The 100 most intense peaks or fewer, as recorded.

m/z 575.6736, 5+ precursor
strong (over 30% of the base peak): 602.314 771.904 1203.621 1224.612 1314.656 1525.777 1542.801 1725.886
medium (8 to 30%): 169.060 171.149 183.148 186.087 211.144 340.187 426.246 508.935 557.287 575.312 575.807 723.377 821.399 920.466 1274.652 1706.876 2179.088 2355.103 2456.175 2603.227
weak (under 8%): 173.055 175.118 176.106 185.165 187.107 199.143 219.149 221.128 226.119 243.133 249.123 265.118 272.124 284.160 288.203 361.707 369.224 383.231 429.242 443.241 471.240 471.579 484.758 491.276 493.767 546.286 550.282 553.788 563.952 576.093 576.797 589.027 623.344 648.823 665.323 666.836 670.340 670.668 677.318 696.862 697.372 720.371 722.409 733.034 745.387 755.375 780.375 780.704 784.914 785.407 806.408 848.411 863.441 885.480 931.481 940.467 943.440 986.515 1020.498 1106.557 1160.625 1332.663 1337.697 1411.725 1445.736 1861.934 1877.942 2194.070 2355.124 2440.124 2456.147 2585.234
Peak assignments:
175.118: y1
806.408: y13 2+
1877.942: y15
670.340: y16 3+
2355.103: y19
2456.147: y20
2603.227: y21
173.055: b2
272.124: b3
2585.234: y21-H2O
Sequence: GDVFTC(cam)SVMHEALHNH(cam)YTQKSISR 20%; else GDVFTC(cam)SVMHEALHNHYTQK(cam)SISR 15%; else other 65%
Precursor neutral mass: 2873.332 Da

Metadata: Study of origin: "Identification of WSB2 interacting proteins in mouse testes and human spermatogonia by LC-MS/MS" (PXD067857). Organisms in this study: Homo sapiens and Mus musculus. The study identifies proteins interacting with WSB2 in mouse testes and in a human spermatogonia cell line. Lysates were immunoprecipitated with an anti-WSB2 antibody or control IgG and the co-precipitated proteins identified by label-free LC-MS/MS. Recorded for this sample: material: spermatogonia cell line lysate; treatment: anti-WSB2 pull-down. The proteins were cleaved with trypsin. What were the spectra measured on? Orbitrap Fusion Lumos. The software merged each recognised isotope cluster into one peak at charge 1.